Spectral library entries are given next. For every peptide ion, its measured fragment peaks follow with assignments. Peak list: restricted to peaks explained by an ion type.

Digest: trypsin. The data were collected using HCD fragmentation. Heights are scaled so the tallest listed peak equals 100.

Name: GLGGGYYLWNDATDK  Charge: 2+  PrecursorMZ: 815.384
```text
pic 115.051 intensité 3 <internal GG>
pic 129.103 intensité 9 <y1-H2O>
pic 130.087 intensité 6 <y1-NH3>
pic 136.076 intensité 77 <imm(Y)>
pic 143.118 intensité 100 <a2>
pic 147.113 intensité 12 <y1>
pic 159.092 intensité 13 <imm(W)>
pic 171.114 intensité 23 <b2>
pic 172.072 intensité 5 <internal GGG>
pic 193.098 intensité 9 <internal GY-CO>
pic 221.093 intensité 4 <internal GY>
pic 228.135 intensité 8 <b3>
pic 230.078 intensité 5 <internal ND>
pic 249.161 intensité 6 <internal YL-CO>
pic 257.162 intensité 5 <a4>
pic 262.141 intensité 17 <y2>
pic 277.156 intensité 4 <internal YL>
pic 278.115 intensité 8 <internal GGY>
pic 285.157 intensité 5 <b4>
pic 299.140 intensité 7 <internal YY-CO>
pic 300.172 intensité 4 <internal LW>
pic 301.116 intensité 5 <internal NDA>
pic 301.132 intensité 3 <internal WN>
pic 314.184 intensité 17 <a5>
pic 327.135 intensité 5 <internal YY>
pic 335.137 intensité 12 <internal GGGY>
pic 342.179 intensité 6 <b5>
pic 363.189 intensité 24 <y3>
pic 384.156 intensité 9 <internal GYY>
pic 402.164 intensité 3 <internal NDAT>
pic 416.159 intensité 8 <internal WND>
pic 416.215 intensité 5 <y4-H2O>
pic 434.226 intensité 28 <y4>
pic 441.179 intensité 3 <internal GGYY>
pic 477.247 intensité 26 <a6>
pic 487.195 intensité 3 <internal WNDA>
pic 487.233 intensité 13 <b6-H2O>
pic 505.243 intensité 7 <b6>
pic 529.243 intensité 4 <internal LWND>
pic 531.243 intensité 3 <y5-H2O>
pic 549.254 intensité 23 <y5>
pic 640.312 intensité 8 <a7>
pic 645.287 intensité 3 <y6-H2O>
pic 646.269 intensité 5 <y6-NH3>
pic 650.297 intensité 8 <b7-H2O>
pic 663.297 intensité 44 <y6>
pic 668.308 intensité 3 <b7>
pic 763.385 intensité 4 <b8-H2O>
pic 831.368 intensité 4 <y7-H2O>
pic 832.352 intensité 4 <y7-NH3>
pic 849.377 intensité 67 <y7>
pic 962.462 intensité 42 <y8>
pic 1125.526 intensité 35 <y9>
pic 1288.589 intensité 5 <y10>
pic 1345.610 intensité 4 <y11>
pic 1402.633 intensité 3 <y12>
pic 1459.654 intensité 6 <y13>
```
Estimated confidence: firm

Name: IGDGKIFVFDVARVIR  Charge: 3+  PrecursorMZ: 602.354
```text
pic 120.081 intensité 17 <imm(F)>
pic 143.118 intensité 5 <a2>
pic 171.113 intensité 7 <b2>
pic 175.119 intensité 22 <y1>
pic 186.124 intensité 21 <internal GK>
pic 219.149 intensité 6 <internal FV-CO>
pic 230.076 intensité 2 <internal GDG>
pic 233.165 intensité 6 <internal IF-CO>
pic 247.144 intensité 4 <internal FV>
pic 261.160 intensité 4 <internal IF>
pic 286.140 intensité 3 <b3>
pic 301.151 intensité 2 <internal DGK>
pic 343.162 intensité 4 <b4>
pic 357.243 intensité 31 <y6++>
pic 358.173 intensité 2 <internal GDGK>
pic 414.757 intensité 3 <y7++>
pic 453.246 intensité 3 <b5-H2O>
pic 471.257 intensité 11 <b5>
pic 488.291 intensité 13 <y8++>
pic 507.307 intensité 6 <y13+++>
pic 537.826 intensité 13 <y9++>
pic 545.651 intensité 5 <y14+++>
pic 564.657 intensité 26 <y15+++>
pic 566.329 intensité 2 <b6-H2O>
pic 584.341 intensité 3 <b6>
pic 597.380 intensité 4 <y5-NH3>
pic 611.359 intensité 96 <y10++>
pic 614.410 intensité 2 <y5>
pic 667.901 intensité 100 <y11++>
pic 696.452 intensité 4 <y6-NH3>
pic 713.478 intensité 7 <y6>
pic 731.950 intensité 11 <y12++>
pic 760.458 intensité 32 <y13++>
pic 811.483 intensité 5 <y7-NH3>
pic 817.973 intensité 13 <y14++>
pic 837.479 intensité 7 <y15-H2O++>
pic 837.969 intensité 3 <y15-NH3++>
pic 846.484 intensité 51 <y15++>
pic 958.548 intensité 9 <y8-NH3>
pic 975.574 intensité 4 <y8>
pic 1057.615 intensité 5 <y9-NH3>
pic 1204.681 intensité 7 <y10-NH3>
```
Estimated confidence: firm

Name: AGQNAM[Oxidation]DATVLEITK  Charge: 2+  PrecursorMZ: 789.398
```text
pic 101.071 intensité 100 <a2>
pic 129.066 intensité 50 <b2>
pic 129.103 intensité 47 <y1-H2O>
pic 130.086 intensité 16 <y1-NH3>
pic 147.113 intensité 40 <y1>
pic 158.092 intensité 10 <internal GQ-CO>
pic 186.088 intensité 52 <internal GQ>
pic 201.123 intensité 9 <internal TV>
pic 215.139 intensité 10 <internal IT>
pic 219.080 intensité 8 <internal AM[Oxidation]>
pic 230.150 intensité 18 <y2-H2O>
pic 243.109 intensité 19 <internal QN>
pic 243.134 intensité 9 <internal LE>
pic 248.161 intensité 99 <y2>
pic 257.125 intensité 49 <b3>
pic 300.131 intensité 11 <internal GQN>
pic 334.107 intensité 18 <internal AM[Oxidation]D>
pic 343.174 intensité 9 <a4>
pic 354.141 intensité 35 <b4-NH3>
pic 361.245 intensité 43 <y3>
pic 371.168 intensité 26 <b4>
pic 385.246 intensité 8 <internal ATVL>
pic 425.180 intensité 36 <b5-NH3>
pic 442.205 intensité 37 <b5>
pic 472.277 intensité 18 <y4-H2O>
pic 490.288 intensité 62 <y4>
pic 572.212 intensité 9 <b6-NH3>
pic 603.372 intensité 66 <y5>
pic 702.442 intensité 35 <y6>
pic 716.366 intensité 19 <y13-H2O++>
pic 757.393 intensité 8 <parent-CH4SO++>
pic 803.491 intensité 61 <y7>
pic 874.525 intensité 57 <y8>
pic 971.540 intensité 8 <y9-H2O>
pic 989.553 intensité 86 <y9>
pic 1072.588 intensité 49 <y10-CH4SO>
pic 1136.583 intensité 51 <y10>
pic 1143.627 intensité 23 <y11-CH4SO>
pic 1207.622 intensité 44 <y11>
pic 1321.658 intensité 27 <y12>
```
Estimated confidence: firm